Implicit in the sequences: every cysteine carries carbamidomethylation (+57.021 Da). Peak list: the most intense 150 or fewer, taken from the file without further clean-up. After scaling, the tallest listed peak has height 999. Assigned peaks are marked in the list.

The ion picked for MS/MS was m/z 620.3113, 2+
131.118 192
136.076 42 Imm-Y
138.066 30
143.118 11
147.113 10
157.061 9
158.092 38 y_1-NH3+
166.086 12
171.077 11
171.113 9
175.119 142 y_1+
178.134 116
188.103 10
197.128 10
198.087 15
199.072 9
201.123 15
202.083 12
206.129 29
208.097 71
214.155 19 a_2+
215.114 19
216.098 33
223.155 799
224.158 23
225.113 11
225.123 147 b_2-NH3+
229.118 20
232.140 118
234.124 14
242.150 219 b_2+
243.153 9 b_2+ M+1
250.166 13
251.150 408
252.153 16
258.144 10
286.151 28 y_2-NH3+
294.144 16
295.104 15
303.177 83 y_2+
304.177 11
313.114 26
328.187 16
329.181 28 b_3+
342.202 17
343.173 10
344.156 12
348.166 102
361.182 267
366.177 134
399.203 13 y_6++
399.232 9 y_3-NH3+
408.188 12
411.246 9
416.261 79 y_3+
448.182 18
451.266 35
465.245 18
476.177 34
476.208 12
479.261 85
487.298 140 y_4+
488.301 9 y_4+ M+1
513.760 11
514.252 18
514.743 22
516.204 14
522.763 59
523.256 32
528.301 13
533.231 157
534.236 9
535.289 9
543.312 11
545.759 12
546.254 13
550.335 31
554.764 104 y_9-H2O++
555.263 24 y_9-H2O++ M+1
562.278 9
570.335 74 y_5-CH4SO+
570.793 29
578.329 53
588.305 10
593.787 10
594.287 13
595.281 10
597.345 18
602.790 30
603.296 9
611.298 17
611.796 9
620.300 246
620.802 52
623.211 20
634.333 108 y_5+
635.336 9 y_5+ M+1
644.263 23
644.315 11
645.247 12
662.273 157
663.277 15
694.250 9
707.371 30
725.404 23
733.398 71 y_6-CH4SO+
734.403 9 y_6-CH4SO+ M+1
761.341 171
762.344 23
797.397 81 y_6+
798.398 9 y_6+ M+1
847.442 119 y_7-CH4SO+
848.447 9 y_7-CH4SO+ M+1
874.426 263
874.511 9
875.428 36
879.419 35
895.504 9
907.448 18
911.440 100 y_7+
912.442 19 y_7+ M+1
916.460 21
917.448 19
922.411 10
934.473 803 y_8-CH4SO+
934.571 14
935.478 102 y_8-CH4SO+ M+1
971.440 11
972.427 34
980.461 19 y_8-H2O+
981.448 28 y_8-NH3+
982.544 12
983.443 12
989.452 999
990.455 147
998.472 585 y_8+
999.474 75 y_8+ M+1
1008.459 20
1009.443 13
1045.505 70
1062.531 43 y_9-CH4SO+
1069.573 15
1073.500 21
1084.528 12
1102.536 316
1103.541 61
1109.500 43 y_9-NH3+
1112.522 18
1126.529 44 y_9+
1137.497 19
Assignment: IQSNYM[Oxidation]ALQR
Reliability: confident
Other contenders: -
Formula: C52H86N16O17S | Share of listed intensity explained: 35% | Backbone bonds with an ion: 9 of 9 | Source protein: Brain-enriched guanylate kinase-associated protein (Begain, Q68EF6) | Organism: Mus musculus

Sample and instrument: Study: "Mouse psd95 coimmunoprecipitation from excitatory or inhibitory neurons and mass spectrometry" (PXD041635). The sample under study is from Mus musculus. Digestion of the proteins employed trypsin. Acquisition details: instrument LTQ, fragmentation HCD.